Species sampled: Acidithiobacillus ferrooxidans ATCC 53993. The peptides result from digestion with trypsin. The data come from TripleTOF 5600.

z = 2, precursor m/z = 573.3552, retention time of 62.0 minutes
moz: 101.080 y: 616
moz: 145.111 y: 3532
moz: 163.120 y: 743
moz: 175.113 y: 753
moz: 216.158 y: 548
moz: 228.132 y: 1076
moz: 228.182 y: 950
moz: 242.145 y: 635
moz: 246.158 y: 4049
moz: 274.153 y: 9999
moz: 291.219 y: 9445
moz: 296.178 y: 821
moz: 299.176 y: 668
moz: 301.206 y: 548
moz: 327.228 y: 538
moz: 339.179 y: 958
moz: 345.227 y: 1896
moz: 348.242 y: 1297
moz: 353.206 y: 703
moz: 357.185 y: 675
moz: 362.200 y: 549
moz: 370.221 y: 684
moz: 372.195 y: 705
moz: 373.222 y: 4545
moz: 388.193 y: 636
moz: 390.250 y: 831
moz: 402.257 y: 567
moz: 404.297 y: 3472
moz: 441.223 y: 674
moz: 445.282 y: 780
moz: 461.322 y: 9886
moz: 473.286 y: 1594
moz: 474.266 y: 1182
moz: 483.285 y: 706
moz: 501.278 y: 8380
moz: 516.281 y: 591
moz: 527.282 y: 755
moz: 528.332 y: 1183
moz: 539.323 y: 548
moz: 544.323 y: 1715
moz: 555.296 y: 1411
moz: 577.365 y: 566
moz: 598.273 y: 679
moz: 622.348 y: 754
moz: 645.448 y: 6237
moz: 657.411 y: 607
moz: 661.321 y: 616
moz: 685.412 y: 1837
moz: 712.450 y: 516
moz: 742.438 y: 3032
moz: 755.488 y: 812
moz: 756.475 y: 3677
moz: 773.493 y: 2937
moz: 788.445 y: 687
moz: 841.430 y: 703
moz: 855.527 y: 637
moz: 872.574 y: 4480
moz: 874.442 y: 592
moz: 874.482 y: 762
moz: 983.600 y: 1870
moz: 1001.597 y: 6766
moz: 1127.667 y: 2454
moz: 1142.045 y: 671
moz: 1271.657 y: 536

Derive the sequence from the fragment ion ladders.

Precursor (2+) at m/z 573.3552: neutral mass 1144.696 Da.

y ions in order from the C-terminus, measured from water plus a proton (19.018):
y1 291.219: +272.201 = K(+144.10)
y2 404.297: +113.078 = L/I
y3 461.322: +57.025 = G
y5 645.448: +184.126 = a mass that would fit A + L/I
y6 773.493: +128.045 = Q
y7 872.574: +99.081 = V
Mass difference, last y ion to MH+: 273.13 = E with the terminal +144.10

Take a proton (1.007) as the start and read the b series from the N-terminus:
b1 274.153: +273.146 = E with the terminal +144.10
b2 373.222: +99.069 = V
b3 501.278: +128.056 = Q
b5 685.412: +184.134 = a mass that would fit A + L/I
Whole peptide (MH+, less water) minus the last b ion: 442.28 = an unread stretch

Together the steps give [iTRAQ4plex]-EVQ<184.134>GLK[iTRAQ4plex], with each open stretch written as its mass. L stands for leucine or isoleucine, which have the same mass.

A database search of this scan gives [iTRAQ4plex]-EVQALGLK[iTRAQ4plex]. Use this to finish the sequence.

184.134: AL, 184.121 by calculation
Whole peptide: calculated 1144.706 Da, measured 1144.696.

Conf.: almost certain
Fragment annotation:
- y1 +K[iTRAQ4plex], 291.219
- y2 +L, 404.297
- y3 +G, 461.322
- y5 +AL, 645.448
- y6 +Q, 773.493
- y7 +V, 872.574
- b1 +[iTRAQ4plex]-E, 274.153
- b2 +V, 373.222
- b3 +Q, 501.278
- b5 +AL, 685.412
- y6-NH3, 756.475
- y7-NH3, 855.527
- b4-NH3, 555.296
- a1, 246.158
- a2, 345.227
- a3, 473.286
- a5, 657.411
- intact tag, 145.111